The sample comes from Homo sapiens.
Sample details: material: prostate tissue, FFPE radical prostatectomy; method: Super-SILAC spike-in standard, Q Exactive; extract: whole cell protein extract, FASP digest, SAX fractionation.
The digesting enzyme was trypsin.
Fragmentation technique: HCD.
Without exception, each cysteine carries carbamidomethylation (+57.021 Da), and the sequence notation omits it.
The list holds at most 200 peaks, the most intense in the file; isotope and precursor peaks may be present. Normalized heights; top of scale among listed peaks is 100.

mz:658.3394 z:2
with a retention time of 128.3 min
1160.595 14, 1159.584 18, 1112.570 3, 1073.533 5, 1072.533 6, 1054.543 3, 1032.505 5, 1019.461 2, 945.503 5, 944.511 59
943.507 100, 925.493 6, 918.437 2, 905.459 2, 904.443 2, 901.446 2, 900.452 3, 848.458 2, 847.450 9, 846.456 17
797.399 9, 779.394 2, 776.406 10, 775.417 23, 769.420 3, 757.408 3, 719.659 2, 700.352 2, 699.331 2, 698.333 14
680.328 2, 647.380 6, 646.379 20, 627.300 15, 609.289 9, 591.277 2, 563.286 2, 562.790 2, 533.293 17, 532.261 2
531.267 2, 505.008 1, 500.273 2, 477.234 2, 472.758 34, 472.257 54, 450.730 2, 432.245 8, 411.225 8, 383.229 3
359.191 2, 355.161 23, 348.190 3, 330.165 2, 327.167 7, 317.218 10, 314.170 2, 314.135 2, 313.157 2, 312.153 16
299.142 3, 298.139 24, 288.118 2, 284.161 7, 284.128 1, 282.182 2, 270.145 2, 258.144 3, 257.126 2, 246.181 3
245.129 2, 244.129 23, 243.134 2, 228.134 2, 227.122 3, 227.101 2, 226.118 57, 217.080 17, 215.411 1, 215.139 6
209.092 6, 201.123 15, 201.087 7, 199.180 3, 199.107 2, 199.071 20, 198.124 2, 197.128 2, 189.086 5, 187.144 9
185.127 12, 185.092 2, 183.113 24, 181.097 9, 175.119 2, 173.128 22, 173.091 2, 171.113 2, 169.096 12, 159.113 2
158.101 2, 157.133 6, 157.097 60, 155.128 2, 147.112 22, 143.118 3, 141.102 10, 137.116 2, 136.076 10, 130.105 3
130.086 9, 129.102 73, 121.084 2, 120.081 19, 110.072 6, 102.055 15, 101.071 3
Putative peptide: (carb)-LSEPAELTDAVK
Probability: 99%
Modified residues: carbamylation on the N-terminus
Protein match: Prostate-specific antigen (KLK3, P07288)
Location: 126-137
Species: Homo sapiens
Observed mass: 1314.664 Da
Order not shown by the fragments: none
Marked peaks: 147.112 y1+, 246.181 y2+, 317.218 y3+, 432.245 y4+, 533.293 y5+, 646.379 y6+, 775.417 y7+, 846.456 y8+, 943.507 y9+, 472.257 y9++, 1159.584 y11+, 157.097 b1+, 244.129 b2+, 130.086 y1-NH3+, 757.408 y7-H2O+, 925.493 y9-H2O+, 1054.543 y10-H2O+, 226.118 b2-H2O+, 355.161 b3-H2O+, 129.102 a1+, 141.102 int PA-CO, 143.118 int AV-CO, 169.096 int PA, 171.113 int AV, 173.091 int AE-CO, 187.144 int LT-CO, 189.086 int SE-CO, 197.128 int LT-H2O, 199.071 int SE-H2O, 199.107 int EP-CO, 201.087 int AE, 209.092 int EP-H2O, 215.139 int LT, 217.080 int SE, 227.101 int EP, 243.134 int EL, 288.118 int TDA, 298.139 int EPA, 312.153 int LTD-H2O, 314.135 int SEP, 314.170 int AEL, 330.165 int LTD, 411.225 int PAEL, 627.300 int PAELTD, 102.055 immonium E, 130.105 a1+ iso1, 158.101 b1+ iso1, 227.122 b2-H2O+ iso1, 299.142 int EPA iso1, 313.157 int LTD-H2O iso1, 472.758 y9++ iso1, 647.380 y6+ iso1, 944.511 y9+ iso1, 1160.595 y11+ iso1